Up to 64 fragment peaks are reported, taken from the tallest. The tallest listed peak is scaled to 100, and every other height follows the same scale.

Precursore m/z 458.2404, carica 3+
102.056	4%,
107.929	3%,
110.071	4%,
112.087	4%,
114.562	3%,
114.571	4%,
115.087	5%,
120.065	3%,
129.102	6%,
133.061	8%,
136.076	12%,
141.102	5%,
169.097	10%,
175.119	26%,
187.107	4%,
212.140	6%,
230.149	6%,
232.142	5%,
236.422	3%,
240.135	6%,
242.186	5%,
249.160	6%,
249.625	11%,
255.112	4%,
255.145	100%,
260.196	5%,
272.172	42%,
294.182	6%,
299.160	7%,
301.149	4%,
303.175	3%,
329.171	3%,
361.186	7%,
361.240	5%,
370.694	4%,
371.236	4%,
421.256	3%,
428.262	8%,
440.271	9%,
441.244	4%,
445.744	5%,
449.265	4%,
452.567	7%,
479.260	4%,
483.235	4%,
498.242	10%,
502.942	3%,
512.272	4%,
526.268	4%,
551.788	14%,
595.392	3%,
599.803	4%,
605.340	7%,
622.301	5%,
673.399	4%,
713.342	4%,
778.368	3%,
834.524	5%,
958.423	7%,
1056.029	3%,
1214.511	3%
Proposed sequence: NRPDREPSVFR
ID confidence: 99%
Modifications: none; Molecular formula: C58H93N21O18; Precursor error: -1.0 ppm; Share of listed intensity explained: 19%; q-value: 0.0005; Measured neutral mass: 1371.699 Da; Residues the ladder does not order: N1-R2, P3-D4, R5-E6, P7-S8
Fragment ions:
y1: 175.119
y9++: 551.788
y5: 605.340
precursor-NH3+++: 452.567
y7++: 445.744
b5-NH3: 622.301
b10++: 599.803
b9++: 526.268
imm. E: 102.056
b4: 483.235
imm. R-NH3: 112.087
y3: 421.256
y5++: 303.175

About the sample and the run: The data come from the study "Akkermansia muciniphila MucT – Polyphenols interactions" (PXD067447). The specimen is from Akkermansia muciniphila ATCC BAA-835. Enzymatic digestion was performed using trypsin. Measured on Orbitrap Exploris 480 (HCD).